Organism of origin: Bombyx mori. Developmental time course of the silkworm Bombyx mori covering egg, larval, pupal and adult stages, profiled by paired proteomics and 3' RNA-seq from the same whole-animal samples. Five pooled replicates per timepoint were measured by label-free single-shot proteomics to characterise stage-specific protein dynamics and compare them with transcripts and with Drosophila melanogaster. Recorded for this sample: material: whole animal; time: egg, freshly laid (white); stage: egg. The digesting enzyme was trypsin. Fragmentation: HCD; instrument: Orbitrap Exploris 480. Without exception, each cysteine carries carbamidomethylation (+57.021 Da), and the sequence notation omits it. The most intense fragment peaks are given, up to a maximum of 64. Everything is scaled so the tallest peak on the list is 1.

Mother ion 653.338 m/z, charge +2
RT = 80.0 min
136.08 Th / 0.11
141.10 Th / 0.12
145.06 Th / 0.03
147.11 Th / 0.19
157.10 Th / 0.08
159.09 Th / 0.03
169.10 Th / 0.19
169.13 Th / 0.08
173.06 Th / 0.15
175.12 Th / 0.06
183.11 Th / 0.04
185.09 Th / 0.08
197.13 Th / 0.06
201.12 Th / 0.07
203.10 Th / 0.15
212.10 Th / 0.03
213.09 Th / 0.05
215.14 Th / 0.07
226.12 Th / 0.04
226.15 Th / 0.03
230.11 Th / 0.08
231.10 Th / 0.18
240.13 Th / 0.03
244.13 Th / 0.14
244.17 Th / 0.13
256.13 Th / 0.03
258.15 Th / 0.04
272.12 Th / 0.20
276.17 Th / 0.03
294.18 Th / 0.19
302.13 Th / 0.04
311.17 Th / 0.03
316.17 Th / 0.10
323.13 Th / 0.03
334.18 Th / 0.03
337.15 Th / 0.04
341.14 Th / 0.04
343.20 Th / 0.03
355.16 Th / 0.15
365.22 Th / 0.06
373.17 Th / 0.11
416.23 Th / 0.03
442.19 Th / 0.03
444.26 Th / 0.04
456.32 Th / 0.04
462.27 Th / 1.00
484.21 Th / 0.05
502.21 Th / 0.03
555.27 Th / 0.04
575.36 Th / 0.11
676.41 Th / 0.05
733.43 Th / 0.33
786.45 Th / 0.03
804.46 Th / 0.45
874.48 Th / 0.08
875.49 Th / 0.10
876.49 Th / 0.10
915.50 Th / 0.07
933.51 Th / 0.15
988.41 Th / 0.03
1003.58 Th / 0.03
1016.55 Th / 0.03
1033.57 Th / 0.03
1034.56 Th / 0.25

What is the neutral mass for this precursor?
1304.661 Da, the result of (m/z minus 1.00728) times 2.

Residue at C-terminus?
The residue is lysine (K).

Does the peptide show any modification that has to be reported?
Yes. Modification(s): deamidation on Q5.

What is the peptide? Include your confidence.
DGVTQ[Deamidated]AGTLPAFK
Posterior probability: 99%

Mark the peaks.
  462.27 y4
  804.46 y8
  733.43 y7
  1034.56 y10
  272.12 b3
  294.18 y2
  169.10 PA internal
  147.11 y1
  231.10 TQ[Deamidated] internal
  203.10 TQ[Deamidated]-CO internal
  933.51 y9
  355.16 b4-H2O
  173.06 b2
  244.13 a3
  141.10 PA-CO internal
  373.17 b4
  575.36 y5
  316.17 PAF internal
  157.10 GV internal
  230.11 AGT internal
  201.12 VT internal
  915.50 y9-H2O
  215.14 TL internal
  197.13 TL-H2O internal
  365.22 y3
  484.21 b5-H2O
  676.41 y6
  213.09 TQ[Deamidated]-H2O internal
  183.11 VT-H2O internal
  302.13 TQ[Deamidated]A internal
  444.26 y4-H2O
  258.15 GVT internal
  145.06 a2
  786.45 y8-H2O
  1016.55 y10-H2O
  343.20 AGTL internal
  212.10 AGT-H2O internal
  276.17 y2-H2O
  240.13 GVT-H2O internal
  502.21 b5

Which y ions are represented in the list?
y1, y2, y3, y4, y5, y6, y7, y8, y9 and y10.

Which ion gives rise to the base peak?
That peak, m/z 462.27, is y4: the last 4 residues (PAFK), charge 1+.

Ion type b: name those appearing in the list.
b2, b3, b4 and b5.